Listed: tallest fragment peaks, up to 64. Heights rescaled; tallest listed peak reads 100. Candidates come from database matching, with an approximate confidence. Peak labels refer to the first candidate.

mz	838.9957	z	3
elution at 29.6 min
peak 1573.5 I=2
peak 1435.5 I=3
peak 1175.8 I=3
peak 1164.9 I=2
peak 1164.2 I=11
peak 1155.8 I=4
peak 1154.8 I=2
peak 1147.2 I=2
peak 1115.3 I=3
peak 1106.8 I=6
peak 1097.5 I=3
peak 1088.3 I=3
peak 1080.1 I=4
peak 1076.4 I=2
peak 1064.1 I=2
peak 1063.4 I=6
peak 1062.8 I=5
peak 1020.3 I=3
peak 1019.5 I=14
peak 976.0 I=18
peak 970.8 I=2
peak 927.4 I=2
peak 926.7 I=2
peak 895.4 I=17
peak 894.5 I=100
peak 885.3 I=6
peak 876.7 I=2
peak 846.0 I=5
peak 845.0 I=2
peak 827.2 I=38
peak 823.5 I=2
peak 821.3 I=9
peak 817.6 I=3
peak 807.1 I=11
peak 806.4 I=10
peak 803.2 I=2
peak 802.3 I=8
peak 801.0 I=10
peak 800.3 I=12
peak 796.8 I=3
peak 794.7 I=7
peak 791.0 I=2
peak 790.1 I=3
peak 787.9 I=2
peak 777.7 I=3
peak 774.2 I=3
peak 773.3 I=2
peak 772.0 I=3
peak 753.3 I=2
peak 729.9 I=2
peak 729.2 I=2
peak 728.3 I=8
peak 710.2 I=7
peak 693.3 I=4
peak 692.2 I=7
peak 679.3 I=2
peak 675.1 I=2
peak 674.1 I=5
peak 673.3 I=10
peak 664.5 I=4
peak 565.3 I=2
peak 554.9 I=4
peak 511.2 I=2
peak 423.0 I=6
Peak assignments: y11^2+ = 554.9, b6 = 565.3, b7-18 = 710.2, b7 = 728.3, b7 M+1 = 729.2, y16-98^2+ = 796.8, y15^2+ = 802.3, p-98^3+ = 806.4, b8-18 = 807.1, b15-18^2+ = 827.2, y17^2+ = 894.5, y18^2+ = 976.0, y19^2+ = 1019.5, b21-98^2+ = 1064.1, y21^2+ = 1106.8, y22^2+ = 1164.2, b15-98 = 1573.5
Candidate: STDSSSYPSPC[+57.0215]AS[+79.9663]PS[+79.9663]PPSSGKGSK
Confidence: 0.65
Runners-up: STDSSSYPS[+79.9663]PC[+57.0215]ASPS[+79.9663]PPSSGKGSK - 0.15; STDSSSYPSPC[+57.0215]AS[+79.9663]PSPPS[+79.9663]SGKGSK - 0.05
Same sequence; the site is what is uncertain.
Neutral mass: 2513.965 Da

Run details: Origin (species): Mus musculus. Conditions of this sample: run type: fraction series; material: testis; extract: phosphopeptides, SCX-IMAC enrichment; fraction: 6. Enzymatic digestion was performed using trypsin. Run on LTQ Orbitrap, fragmented with CID. Fragment m/z values are accurate only to about 0.5.